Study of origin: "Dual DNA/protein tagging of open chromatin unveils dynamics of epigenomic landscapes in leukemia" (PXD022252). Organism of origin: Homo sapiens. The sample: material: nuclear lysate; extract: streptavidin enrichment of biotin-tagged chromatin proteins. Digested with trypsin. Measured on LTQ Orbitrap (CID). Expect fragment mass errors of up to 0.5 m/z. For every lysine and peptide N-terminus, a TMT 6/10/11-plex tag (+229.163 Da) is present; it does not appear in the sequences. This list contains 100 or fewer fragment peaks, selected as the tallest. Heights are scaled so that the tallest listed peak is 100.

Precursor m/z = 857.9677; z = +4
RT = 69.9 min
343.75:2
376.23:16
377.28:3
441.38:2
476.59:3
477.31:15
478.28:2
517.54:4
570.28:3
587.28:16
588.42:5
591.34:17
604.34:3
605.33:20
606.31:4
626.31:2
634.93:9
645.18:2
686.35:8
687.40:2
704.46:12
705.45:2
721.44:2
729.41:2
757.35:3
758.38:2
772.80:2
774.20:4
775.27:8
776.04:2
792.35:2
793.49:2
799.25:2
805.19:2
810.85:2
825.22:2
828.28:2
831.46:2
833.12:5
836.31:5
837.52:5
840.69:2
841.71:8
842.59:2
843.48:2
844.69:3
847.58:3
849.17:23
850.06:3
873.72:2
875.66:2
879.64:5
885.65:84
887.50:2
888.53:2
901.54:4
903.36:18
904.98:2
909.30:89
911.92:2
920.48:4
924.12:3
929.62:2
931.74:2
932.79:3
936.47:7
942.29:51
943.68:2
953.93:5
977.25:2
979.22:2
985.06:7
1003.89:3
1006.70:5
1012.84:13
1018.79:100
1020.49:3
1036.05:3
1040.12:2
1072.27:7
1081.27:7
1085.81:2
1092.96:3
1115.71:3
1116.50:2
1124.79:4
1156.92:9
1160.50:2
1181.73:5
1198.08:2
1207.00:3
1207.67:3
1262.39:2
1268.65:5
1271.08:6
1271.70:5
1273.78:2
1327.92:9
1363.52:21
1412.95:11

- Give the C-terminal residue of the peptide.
  K, lysine.

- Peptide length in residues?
  27 residues long.

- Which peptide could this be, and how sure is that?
  TSVQFQNFSPTVVHPGDLQTQLAVQTK
Est. probability: 99%

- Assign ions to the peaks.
  1363.52 is b23^2 | 605.33 is y3 | 903.36 is b6-NH3 | 591.34 is b8^2 | 376.23 is y1 | 587.28 is y3-H2O | 477.31 is y2 | 704.46 is y4 | 1412.95 is b24^2 | 1327.92 is b22^2 | 634.93 is b9^2 | 1156.92 is b19^2 | 775.27 is y5 or b5-NH3 | 686.35 is y4-H2O | 1081.27 is y18^2 | 1271.08 is b21^2 | 1268.65 is b9 | 588.42 is y3-H2O iso1 | 606.31 is y3 iso1 | 920.48 is b6 | 1124.79 is y19^2 | 901.54 is b14^2 | 1036.05 is b17^2 | 377.28 is y1 iso1 | 792.35 is b5 | 478.28 is y2 iso1 | 888.53 is y6 | 705.45 is y4 iso1

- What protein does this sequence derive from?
  AP-2 complex subunit alpha-1 (AP2A1, O95782), residues 784 to 810.

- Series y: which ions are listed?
  y1, y2, y3, y4, y6, y18 and y19.

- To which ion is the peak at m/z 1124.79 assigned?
  The signal at m/z 1124.79 is annotated y19^2: the last 19 residues (SPTVVHPGDLQTQLAVQTK), charge 2+.

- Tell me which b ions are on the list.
  b5, b6, b8, b9, b14, b17, b19, b21, b22, b23 and b24.